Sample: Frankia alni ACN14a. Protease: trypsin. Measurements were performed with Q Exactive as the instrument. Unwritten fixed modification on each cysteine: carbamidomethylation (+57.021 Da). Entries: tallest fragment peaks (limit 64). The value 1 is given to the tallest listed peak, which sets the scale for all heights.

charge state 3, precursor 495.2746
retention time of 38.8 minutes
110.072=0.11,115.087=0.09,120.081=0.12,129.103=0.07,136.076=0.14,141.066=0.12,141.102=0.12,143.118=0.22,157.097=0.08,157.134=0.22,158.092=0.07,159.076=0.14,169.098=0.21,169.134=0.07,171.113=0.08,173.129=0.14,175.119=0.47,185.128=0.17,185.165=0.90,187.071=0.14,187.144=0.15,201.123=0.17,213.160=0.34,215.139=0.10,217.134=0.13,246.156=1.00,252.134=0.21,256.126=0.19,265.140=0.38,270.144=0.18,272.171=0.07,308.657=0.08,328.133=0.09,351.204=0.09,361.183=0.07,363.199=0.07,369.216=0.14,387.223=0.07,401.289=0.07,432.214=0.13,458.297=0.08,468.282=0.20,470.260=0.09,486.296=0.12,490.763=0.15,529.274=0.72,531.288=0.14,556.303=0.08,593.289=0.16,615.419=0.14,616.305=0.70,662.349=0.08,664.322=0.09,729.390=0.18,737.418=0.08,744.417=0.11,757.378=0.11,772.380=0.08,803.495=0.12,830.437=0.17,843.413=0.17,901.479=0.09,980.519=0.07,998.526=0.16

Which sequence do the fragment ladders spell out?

The precursor has m/z 495.2746 and charge 3+, which gives a neutral mass of 1482.802 Da.

y ladder (C-terminus first), start = water + proton (19.018):
y1 175.119: +156.101 = R
y2 246.156: +71.037 = A
y3 361.183: +115.027 = D
y5 529.274: +168.091 = maybe A + P; order not shown
y6 616.305: +87.031 = S
y7 729.390: +113.085 = L/I
y8 830.437: +101.047 = T
y9 901.479: +71.042 = A
y10 998.526: +97.047 = P
Beyond the last y ion, up to the whole peptide (MH+): 485.28 = a stretch of undetermined residues

The b ions, taken from the N-terminus, build up from a proton (1.007):
b2 213.160: +212.153 = maybe L/I + V; order not shown
b4 387.223: +174.063 = maybe S + S
b5 486.296: +99.073 = V

The steps fix (212.153 Da)(174.063 Da)VPATLS(168.091 Da)DAR, where a mass stands for residues that they leave open. L = Leu or Ile.

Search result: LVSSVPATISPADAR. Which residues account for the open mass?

212.153 = LV (calculated 212.152)
174.063 = SS (calculated 174.064)
168.091 = PA (calculated 168.090)
Total: 1482.804 Da calculated, 1482.802 Da from the precursor.

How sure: 0.99
Peaks accounted for: 246.156 [y2], 185.165 [a2], 529.274 [y5], 616.305 [y6], 175.119 [y1], 265.140 [y5(2+)], 213.160 [b2], 169.098 [int PA], 252.134 [int PAT-H2O], 468.282 [b5-H2O], 270.144 [int PAT], 729.390 [y7], 201.123 [int IS], 830.437 [y8], 998.526 [y10], 187.144 [int TI-CO], 490.763 [y10-H2O(2+)], 187.071 [int AD], 369.216 [b4-H2O], 173.129 [int IS-CO], 159.076 [int AD-CO], 141.102 [int PA-CO], 486.296 [b5], 215.139 [int TI], 901.479 [y9], 470.260 [int PATIS], 737.418 [b8-H2O], 458.297 [a5], 308.657 [y6(2+)], 980.519 [y10-H2O], 361.183 [y3], 158.092 [y1-NH3], 387.223 [b4]